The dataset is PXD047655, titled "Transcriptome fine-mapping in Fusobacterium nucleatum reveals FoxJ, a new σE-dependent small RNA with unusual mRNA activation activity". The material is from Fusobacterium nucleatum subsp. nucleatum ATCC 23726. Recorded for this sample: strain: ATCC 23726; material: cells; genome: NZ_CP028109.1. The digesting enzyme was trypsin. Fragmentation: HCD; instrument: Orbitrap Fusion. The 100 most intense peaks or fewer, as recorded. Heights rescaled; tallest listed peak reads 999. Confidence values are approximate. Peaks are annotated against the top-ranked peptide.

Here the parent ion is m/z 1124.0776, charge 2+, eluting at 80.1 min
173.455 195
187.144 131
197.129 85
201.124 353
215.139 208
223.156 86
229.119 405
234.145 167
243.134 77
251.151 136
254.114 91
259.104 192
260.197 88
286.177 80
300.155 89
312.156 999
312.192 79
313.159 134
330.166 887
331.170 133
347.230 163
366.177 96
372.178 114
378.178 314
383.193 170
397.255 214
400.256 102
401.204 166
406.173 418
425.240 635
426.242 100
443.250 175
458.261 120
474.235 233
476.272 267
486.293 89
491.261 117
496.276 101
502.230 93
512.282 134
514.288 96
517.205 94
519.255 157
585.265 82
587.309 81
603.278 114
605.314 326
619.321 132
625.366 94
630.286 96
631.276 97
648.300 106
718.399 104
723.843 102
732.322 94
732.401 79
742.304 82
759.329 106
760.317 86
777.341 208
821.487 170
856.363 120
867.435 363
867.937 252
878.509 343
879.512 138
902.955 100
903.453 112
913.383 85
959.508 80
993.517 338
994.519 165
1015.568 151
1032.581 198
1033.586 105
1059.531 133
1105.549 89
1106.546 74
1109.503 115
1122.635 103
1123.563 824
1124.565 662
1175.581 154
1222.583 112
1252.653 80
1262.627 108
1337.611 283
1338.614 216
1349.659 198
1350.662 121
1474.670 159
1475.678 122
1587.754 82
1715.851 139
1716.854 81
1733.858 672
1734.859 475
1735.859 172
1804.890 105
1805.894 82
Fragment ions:
y2 +IK: 260.197
y3 +H: 397.255
y4 +D: 512.282
y5 +I: 625.366
y7 +PV: 821.487
y8 +G: 878.509
y9 +H: 1015.568
y11 +SC[+57.0215]: 1262.627
y12 +S: 1349.659
y16: 1733.858
y16^2+: 867.435
y17 +A: 1804.890
y17^2+: 902.955
b2 +DL: 229.119
b3 +T: 330.166
b4 +L: 443.250
b5 +A: 514.288
y16-H2O: 1715.851
b3-H2O: 312.156
b4-H2O: 425.240
b5-H2O: 496.276
a2: 201.124
a5: 486.293
internal LT-CO: 187.144
internal PV: 197.129
internal LT: 215.139
internal HI-CO: 223.156
internal HI: 251.151
internal TLA: 286.177
internal IDH: 366.177
b3-H2O 13C: 313.159
b3 13C: 331.170
b4-H2O 13C: 426.242
y16^2+ 13C: 867.937
y8 13C: 879.512
y17^2+ 13C: 903.453
y12 13C: 1350.662
y16-H2O 13C: 1716.854
y16 13C: 1734.859
y16 13C2: 1735.859
y17 13C: 1805.894
Candidate sequences:
1. DLTLAPSSLSSC[+57.0215]HGPVIDHIK (0.99)
Molecular formula: C97H159N27O32S; Mass error: +1.8 ppm; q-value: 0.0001; Organism: Fusobacterium nucleatum; Observed mass: 2246.141 Da